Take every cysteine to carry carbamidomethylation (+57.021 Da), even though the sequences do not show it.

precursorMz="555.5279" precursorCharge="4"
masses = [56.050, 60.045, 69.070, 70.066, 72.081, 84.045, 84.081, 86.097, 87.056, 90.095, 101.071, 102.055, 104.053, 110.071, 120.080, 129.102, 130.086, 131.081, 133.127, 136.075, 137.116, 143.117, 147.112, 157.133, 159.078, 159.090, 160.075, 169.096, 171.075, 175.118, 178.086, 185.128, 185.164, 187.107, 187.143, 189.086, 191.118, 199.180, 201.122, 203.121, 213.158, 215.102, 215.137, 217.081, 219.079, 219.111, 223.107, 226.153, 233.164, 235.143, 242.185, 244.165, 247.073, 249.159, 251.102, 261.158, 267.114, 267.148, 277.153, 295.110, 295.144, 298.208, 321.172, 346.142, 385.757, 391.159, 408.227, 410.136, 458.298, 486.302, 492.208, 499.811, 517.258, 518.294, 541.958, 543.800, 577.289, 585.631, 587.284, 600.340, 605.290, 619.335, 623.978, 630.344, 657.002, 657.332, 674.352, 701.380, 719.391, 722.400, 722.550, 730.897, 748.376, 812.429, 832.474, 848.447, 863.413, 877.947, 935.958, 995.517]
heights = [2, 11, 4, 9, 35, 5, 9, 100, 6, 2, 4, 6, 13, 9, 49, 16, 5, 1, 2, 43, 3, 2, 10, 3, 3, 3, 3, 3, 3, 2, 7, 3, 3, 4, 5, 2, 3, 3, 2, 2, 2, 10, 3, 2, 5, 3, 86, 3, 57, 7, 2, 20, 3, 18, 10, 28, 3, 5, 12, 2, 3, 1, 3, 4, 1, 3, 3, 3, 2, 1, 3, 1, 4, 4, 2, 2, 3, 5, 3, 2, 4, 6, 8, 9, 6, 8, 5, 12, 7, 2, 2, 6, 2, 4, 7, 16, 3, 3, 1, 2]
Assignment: SYVDMYLKDKLDETGNSLK (0.99)
Modifications: none
Chemical formula: C97H155N23O34S
Precursor error: -0.1 ppm
Intensity explained: 57%
Protein match: DNA topoisomerase 2-alpha (TOP2A, P11388)
Protein positions: 269-287
Precursor neutral mass: 2218.082 Da
Residues whose order the peaks leave open: S1-Y2, K8-L11, G15-L18
What each peak is:
mz,ion
147.11,y1
518.29,y5
619.34,y6
748.38,y7
863.41,y8
674.35,y12^2
730.90,y13^2
812.43,y14^2
541.96,y14^3
877.95,y15^2
585.63,y15^3
623.98,y16^3
657.00,y17^3
251.10,b2
129.10,y1-18
130.09,y1-17
242.19,y2-18
543.80,y10-18^2
722.40,y13-17^2
60.05,a1
223.11,a2
187.11,VD-28 internal
201.12,SL internal
215.10,VD internal
219.08,DM-28 internal
247.07,DM internal
249.16,YL-28 internal
267.11,MY-28 internal
277.15,YL internal
295.11,MY internal
346.14,VDM internal
410.14,DMY internal
72.08,imm V
84.05,imm E-18
84.08,imm K-17
86.10,imm L/I
87.06,imm N
102.06,imm E
104.05,imm M
136.08,imm Y
657.33,y17^3 isotope

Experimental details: Sample source (organism): Homo sapiens. Experimental condition: strain: U2OS; material: cells; extract: nuclear fraction; method: SILAC labelling, Q Exactive. Enzyme used for proteolysis: trypsin. The method of fragmentation was HCD.